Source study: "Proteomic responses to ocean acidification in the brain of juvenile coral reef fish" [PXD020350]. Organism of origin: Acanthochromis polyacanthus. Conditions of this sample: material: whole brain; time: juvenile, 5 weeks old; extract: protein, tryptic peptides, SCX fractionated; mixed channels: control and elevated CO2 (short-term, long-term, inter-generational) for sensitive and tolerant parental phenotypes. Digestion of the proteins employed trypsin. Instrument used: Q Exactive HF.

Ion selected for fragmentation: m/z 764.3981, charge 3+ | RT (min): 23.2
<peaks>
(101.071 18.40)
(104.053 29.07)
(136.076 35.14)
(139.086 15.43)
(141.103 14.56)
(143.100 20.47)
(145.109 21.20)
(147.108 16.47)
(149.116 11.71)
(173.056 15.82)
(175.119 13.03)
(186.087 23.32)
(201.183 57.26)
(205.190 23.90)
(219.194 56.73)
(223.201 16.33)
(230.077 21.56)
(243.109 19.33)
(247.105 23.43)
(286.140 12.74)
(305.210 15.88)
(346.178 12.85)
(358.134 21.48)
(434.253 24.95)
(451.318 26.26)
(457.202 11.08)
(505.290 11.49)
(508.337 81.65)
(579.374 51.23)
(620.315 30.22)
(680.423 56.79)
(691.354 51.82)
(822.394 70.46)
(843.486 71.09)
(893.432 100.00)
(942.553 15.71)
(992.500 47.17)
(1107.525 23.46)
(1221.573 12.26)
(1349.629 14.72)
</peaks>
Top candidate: [iTRAQ8plex]-EADAMAVDGGQVYTAGK[iTRAQ8plex], high, 99%
PTMs: an iTRAQ 8-plex tag on the N-terminus and an iTRAQ 8-plex tag on K17
Formula: C84[13C]14H159N25[15N]2O33S
Calculated mass: 2290.1725 Da
Mass error: +0.0 ppm
Cleavages seen: 15 of 16
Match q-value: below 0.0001
Taxon: Acanthochromis polyacanthus
Order taken from the database: none
Matched peaks: 101.071 (immonium Q); 104.053 (immonium M); 136.076 (immonium Y); 173.056 (int. DG); 186.087 (int. GQ); 230.077 (int. DGG); 243.109 (int. GGQ); 286.140 (int. AVD); 305.210 (whole tag); 358.134 (int. DGGQ); 434.253 (b1); 451.318 (y1); 505.290 (b2); 508.337 (y2); 579.374 (y3); 620.315 (b3); 680.423 (y4); 691.354 (b4); 822.394 (b5); 843.486 (y5); 893.432 (b6); 942.553 (y6); 992.500 (b7); 1107.525 (b8); 1221.573 (b10); 1349.629 (b11)